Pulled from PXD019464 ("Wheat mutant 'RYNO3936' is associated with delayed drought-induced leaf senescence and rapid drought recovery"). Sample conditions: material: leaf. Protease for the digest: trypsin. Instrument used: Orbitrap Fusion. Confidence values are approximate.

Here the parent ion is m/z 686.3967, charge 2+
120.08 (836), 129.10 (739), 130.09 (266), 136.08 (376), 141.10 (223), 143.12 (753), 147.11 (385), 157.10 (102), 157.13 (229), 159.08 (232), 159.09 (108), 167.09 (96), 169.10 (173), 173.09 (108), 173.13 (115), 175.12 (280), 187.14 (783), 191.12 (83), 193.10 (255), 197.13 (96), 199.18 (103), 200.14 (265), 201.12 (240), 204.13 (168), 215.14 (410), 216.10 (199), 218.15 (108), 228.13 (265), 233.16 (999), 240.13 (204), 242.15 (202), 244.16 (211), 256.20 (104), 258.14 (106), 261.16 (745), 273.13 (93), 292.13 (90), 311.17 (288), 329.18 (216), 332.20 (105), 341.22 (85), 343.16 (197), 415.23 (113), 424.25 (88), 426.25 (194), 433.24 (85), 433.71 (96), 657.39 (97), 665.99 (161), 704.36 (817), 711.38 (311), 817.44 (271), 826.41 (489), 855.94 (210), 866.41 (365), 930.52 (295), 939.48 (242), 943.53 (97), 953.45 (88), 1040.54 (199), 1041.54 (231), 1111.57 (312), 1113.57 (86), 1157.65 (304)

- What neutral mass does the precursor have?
  Multiplying (m/z − 1.00728) by 2 gives a neutral mass of 1370.779 Da.

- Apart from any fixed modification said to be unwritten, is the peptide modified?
  No modification to report.

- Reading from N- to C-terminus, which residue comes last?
  K, lysine.

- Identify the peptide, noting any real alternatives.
  TIGGILLPSSAQSK, secure

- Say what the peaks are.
  147.11,y1
433.24,y4
704.36,y7
817.44,y8
930.52,y9
1157.65,y12
215.14,b2
329.18,b4
129.10,y1-H2O
130.09,y1-NH3
415.23,y4-H2O
197.13,b2-H2O
311.17,b4-H2O
424.25,b5-H2O
187.14,a2
244.16,a3
228.13,IGG internal
341.22,IGGI internal
343.16,PSSA internal

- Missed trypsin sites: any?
  Missed cleavages: none.

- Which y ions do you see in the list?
  y1, y4, y7, y8, y9 and y12.